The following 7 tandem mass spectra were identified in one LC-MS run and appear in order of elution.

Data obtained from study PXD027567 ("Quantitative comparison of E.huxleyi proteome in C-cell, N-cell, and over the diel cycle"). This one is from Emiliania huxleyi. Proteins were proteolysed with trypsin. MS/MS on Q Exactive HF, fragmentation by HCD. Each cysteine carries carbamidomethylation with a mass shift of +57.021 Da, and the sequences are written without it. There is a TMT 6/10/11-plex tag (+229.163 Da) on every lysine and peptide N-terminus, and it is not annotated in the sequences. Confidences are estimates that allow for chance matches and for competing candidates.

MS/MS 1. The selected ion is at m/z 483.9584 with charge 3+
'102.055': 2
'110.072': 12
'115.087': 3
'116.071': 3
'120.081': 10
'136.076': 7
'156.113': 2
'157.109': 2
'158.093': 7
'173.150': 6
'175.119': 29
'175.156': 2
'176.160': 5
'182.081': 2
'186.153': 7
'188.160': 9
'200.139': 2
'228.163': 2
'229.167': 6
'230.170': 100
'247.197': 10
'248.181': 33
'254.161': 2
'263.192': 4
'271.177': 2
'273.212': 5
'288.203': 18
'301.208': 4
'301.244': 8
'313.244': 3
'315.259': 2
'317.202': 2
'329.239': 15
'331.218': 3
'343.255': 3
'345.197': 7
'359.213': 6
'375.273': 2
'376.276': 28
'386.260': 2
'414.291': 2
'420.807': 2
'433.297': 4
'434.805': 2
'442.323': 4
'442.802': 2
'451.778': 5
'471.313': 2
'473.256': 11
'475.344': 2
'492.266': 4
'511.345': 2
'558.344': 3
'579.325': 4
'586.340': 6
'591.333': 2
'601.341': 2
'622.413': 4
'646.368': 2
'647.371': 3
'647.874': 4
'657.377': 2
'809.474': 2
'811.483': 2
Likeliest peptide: ENIANFKR (95%)
Chemical formula: C59[13C]8H110N16[15N]2O17; Precursor mass error: +1.9 ppm; Precursor neutral mass: 1448.853 Da; Order not shown by the fragments: N5-K7
What each peak is:
102.055 → immonium E
120.081 → immonium F
157.109 → y1-H2O
158.093 → y1-NH3
175.119 → y1
230.170 → intact tag
331.218 → a1
359.213 → b1
473.256 → b2
558.344 → a3
586.340 → b3
657.377 → b4

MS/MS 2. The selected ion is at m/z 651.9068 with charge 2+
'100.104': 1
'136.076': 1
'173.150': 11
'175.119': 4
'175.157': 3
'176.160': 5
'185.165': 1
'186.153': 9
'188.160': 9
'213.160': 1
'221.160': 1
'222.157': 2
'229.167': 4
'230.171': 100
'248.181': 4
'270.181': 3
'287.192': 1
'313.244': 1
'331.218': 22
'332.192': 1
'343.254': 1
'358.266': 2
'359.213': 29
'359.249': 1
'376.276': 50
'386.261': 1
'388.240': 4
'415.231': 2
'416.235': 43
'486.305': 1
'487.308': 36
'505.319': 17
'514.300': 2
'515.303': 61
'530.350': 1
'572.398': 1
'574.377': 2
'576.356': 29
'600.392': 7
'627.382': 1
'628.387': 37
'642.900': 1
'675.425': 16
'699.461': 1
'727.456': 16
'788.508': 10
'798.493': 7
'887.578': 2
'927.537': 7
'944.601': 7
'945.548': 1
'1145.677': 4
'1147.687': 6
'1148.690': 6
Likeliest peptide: EGVIVAEK (99%)
Chemical formula: C53[13C]8H105N11[15N]2O17; Precursor mass error: +2.3 ppm; Precursor neutral mass: 1301.799 Da; Order not shown by the fragments: none
What each peak is:
185.165 → int VI-CO
213.160 → int VI
230.171 → intact tag
270.181 → int GVI
331.218 → a1
358.266 → y1-H2O
359.213 → b1
359.249 → y1-NH3
376.276 → y1
388.240 → a2
416.235 → b2
487.308 → a3
505.319 → y2
515.303 → b3
576.356 → y3
600.392 → a4
628.387 → b4
642.900 → precursor-H2O(2+)
675.425 → y4
699.461 → a5
727.456 → b5
788.508 → y5
798.493 → b6
887.578 → y6
927.537 → b7
944.601 → y7

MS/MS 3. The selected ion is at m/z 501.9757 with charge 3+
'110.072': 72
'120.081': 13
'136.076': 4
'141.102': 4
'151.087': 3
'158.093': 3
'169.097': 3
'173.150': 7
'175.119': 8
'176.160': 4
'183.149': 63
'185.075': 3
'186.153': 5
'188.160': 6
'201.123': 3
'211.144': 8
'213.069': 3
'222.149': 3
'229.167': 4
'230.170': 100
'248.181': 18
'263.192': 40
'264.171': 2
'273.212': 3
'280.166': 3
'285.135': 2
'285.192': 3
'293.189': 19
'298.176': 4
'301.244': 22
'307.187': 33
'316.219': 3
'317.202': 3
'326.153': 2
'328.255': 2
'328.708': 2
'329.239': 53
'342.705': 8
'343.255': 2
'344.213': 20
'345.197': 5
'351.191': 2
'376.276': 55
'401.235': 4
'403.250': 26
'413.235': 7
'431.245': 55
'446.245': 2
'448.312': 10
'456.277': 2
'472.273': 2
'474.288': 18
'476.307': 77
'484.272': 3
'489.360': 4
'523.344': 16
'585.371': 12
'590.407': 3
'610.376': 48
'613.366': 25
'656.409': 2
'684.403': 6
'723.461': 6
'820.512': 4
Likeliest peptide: VFHAPISFK (99%)
Chemical formula: C68[13C]8H116N14[15N]2O15; Precursor mass error: +2.5 ppm; Precursor neutral mass: 1502.905 Da; Order not shown by the fragments: none
What each peak is:
110.072 → immonium H
120.081 → immonium F
141.102 → int AP-CO
169.097 → int AP
183.149 → int PI-CO
201.123 → int IS
211.144 → int PI
230.170 → intact tag
280.166 → int PIS-H2O
285.135 → int FH
298.176 → int PIS
301.244 → a1
307.187 → b3(2+)
329.239 → b1
342.705 → b4(2+)
376.276 → y1
448.312 → a2
476.307 → b2
523.344 → y2
585.371 → a3
610.376 → y3
613.366 → b3
656.409 → a4
684.403 → b4
723.461 → y4
820.512 → y5

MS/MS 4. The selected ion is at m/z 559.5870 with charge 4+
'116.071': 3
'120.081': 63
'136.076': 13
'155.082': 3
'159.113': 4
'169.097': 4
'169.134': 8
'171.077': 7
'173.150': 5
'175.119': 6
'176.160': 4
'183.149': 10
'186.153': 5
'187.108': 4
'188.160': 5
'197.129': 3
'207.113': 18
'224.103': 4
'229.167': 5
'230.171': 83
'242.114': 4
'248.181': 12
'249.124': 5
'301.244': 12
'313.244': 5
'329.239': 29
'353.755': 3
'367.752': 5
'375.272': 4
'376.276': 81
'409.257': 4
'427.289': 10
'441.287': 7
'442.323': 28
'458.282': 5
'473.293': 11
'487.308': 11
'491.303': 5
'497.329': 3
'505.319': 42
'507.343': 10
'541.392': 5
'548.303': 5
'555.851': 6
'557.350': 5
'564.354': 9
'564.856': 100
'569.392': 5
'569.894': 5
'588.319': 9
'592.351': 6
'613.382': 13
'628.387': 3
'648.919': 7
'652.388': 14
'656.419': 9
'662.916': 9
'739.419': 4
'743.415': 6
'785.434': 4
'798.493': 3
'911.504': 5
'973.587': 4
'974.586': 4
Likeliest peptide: VIVDKDPVATSFEK (99%)
Chemical formula: C94[13C]12H174N19[15N]3O29; Precursor mass error: +2.6 ppm; Precursor neutral mass: 2234.319 Da; Order not shown by the fragments: A9-T10
What each peak is:
120.081 → immonium F
169.134 → int PV-CO
197.129 → int PV
230.171 → intact tag
301.244 → a1
329.239 → b1
376.276 → y1
442.323 → b2
473.293 → int DK
487.308 → y2-H2O
505.319 → y2
507.343 → b5(2+)
541.392 → b3
555.851 → b6-H2O(2+)
564.856 → b6(2+)
588.319 → int DKD
613.382 → b7(2+)
652.388 → y3
656.419 → b4
662.916 → b8(2+)
739.419 → y4
911.504 → y6

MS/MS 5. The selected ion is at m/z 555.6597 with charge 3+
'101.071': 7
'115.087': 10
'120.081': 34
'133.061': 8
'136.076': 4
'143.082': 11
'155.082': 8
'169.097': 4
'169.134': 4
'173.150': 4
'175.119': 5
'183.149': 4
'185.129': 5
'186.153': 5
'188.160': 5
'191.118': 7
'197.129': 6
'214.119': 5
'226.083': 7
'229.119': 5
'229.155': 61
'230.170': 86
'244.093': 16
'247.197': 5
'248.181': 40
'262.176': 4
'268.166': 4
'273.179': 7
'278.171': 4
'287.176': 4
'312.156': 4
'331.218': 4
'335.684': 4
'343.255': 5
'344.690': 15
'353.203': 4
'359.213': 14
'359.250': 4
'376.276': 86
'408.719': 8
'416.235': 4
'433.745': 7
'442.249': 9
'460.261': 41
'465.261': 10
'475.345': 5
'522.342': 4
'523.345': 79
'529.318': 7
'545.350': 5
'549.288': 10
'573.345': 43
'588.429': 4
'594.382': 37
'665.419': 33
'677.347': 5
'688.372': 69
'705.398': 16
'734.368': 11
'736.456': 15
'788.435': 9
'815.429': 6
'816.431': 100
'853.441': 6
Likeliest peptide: ETLDQIAAAFK (99%)
Chemical formula: C70[13C]8H127N15[15N]2O22; Precursor mass error: +1.3 ppm; Precursor neutral mass: 1663.957 Da; Order not shown by the fragments: none
What each peak is:
101.071 → immonium Q
115.087 → int AA-CO
120.081 → immonium F
143.082 → int AA
185.129 → int IA
214.119 → int AAA
229.119 → int LD
230.170 → intact tag
244.093 → int DQ
262.176 → y2(2+)
331.218 → a1
359.213 → b1
359.250 → y1-NH3
376.276 → y1
442.249 → b2-H2O
460.261 → b2
523.345 → y2
545.350 → a3
573.345 → b3
594.382 → y3
665.419 → y4
688.372 → b4
736.456 → y5
788.435 → a5
816.431 → b5

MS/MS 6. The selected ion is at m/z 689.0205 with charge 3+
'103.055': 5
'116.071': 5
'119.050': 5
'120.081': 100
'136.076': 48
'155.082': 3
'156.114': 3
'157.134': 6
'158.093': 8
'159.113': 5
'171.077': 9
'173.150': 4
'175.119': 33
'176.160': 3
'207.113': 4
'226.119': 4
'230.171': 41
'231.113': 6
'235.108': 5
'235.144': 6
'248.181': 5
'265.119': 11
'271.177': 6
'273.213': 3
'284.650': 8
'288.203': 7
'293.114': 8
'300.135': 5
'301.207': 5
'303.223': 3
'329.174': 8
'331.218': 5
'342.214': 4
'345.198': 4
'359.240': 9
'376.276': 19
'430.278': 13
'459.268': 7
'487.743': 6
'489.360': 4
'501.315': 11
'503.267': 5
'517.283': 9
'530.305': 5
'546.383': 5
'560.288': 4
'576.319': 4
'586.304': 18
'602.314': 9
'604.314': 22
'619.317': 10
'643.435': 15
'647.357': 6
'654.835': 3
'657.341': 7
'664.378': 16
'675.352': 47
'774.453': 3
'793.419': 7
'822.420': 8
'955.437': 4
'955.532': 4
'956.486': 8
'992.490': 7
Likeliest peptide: DGTTAFTSVYEYAAAIR (99%)
Chemical formula: C90[13C]4H142N21[15N]O30; Precursor mass error: +1.4 ppm; Precursor neutral mass: 2064.040 Da; Order not shown by the fragments: G2-T3, T7-V9
What each peak is:
120.081 → immonium F
136.076 → immonium Y
158.093 → y1-NH3
175.119 → y1
207.113 → int YA-CO
230.171 → intact tag
235.108 → int YA
265.119 → int YE-CO
271.177 → y2-NH3
288.203 → y2
293.114 → int YE
342.214 → y3-NH3
345.198 → b1
359.240 → y3
430.278 → y4
501.315 → y5
503.267 → b3
576.319 → a4
586.304 → b4-H2O
604.314 → b4
647.357 → y6-NH3
657.341 → b5-H2O
664.378 → y6
675.352 → b5
793.419 → y7
822.420 → b6
956.486 → y8
992.490 → b8-H2O

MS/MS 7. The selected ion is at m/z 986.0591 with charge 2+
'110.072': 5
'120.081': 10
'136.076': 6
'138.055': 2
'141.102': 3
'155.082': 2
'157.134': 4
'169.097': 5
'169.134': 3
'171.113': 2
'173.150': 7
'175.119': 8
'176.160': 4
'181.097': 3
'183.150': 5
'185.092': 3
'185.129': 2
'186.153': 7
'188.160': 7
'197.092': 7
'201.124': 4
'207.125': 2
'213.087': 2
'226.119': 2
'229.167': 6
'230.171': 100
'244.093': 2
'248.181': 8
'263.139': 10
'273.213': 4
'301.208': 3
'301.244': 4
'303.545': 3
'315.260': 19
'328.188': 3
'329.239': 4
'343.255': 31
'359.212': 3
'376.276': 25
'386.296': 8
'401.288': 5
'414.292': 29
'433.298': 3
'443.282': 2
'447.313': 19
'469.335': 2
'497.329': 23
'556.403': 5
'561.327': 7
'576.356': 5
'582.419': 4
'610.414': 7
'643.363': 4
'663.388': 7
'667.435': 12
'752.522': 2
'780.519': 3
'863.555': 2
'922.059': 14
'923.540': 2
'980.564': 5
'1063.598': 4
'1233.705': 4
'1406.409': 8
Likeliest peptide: LAM[Oxidation]IGLM[Oxidation]GFLSEAK (99%)
Chemical formula: C83[13C]8H153N17[15N]2O24S2; Precursor mass error: +2.5 ppm; Precursor neutral mass: 1970.104 Da; Order not shown by the fragments: I4-M7, F9-L10
What each peak is:
120.081 → immonium F
230.171 → intact tag
315.260 → a1
343.255 → b1
376.276 → y1
386.296 → a2
414.292 → b2
447.313 → y2
497.329 → b3-CH4SO
561.327 → b3
576.356 → y3
610.414 → b4-CH4SO
663.388 → y4
667.435 → b5-CH4SO
780.519 → b6-CH4SO
923.540 → y6
980.564 → y7
1063.598 → y8-CH4SO
1233.705 → y10-CH4SO